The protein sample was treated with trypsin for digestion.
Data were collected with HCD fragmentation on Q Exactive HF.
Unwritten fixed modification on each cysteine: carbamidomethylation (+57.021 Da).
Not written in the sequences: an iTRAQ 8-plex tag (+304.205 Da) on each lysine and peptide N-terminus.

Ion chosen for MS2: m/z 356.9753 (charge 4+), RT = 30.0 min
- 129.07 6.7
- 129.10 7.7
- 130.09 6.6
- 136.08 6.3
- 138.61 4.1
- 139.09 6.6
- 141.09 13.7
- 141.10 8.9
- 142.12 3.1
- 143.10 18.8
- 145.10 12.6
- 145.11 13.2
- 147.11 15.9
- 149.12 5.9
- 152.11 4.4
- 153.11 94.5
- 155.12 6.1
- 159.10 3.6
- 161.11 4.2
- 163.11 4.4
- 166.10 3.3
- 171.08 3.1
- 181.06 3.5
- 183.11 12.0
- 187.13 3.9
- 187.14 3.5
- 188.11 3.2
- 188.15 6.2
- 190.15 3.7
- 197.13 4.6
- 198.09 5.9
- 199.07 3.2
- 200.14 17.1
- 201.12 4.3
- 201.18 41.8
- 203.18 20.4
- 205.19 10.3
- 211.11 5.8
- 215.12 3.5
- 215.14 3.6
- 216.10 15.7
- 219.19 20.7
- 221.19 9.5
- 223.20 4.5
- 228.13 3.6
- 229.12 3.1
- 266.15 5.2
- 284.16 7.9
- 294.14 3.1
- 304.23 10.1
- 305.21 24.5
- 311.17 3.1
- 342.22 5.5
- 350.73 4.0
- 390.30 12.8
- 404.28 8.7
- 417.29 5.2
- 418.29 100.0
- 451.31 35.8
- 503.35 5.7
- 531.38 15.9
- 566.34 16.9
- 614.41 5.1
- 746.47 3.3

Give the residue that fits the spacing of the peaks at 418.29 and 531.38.
Gap: 113.09 | Match: leucine or isoleucine (L/I) | Residue mass: 113.08

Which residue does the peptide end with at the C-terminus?
K, that is, lysine.

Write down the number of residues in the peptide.
Peptide length = 7 residues.

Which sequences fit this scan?
1) LLTNLDK: 90%

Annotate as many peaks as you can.
418.29 is b1, 451.31 is y1, 305.21 is intact tag, 566.34 is y2, 531.38 is b2, 390.30 is a1, 614.41 is b3-H2O, 746.47 is b4

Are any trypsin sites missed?
No missed sites.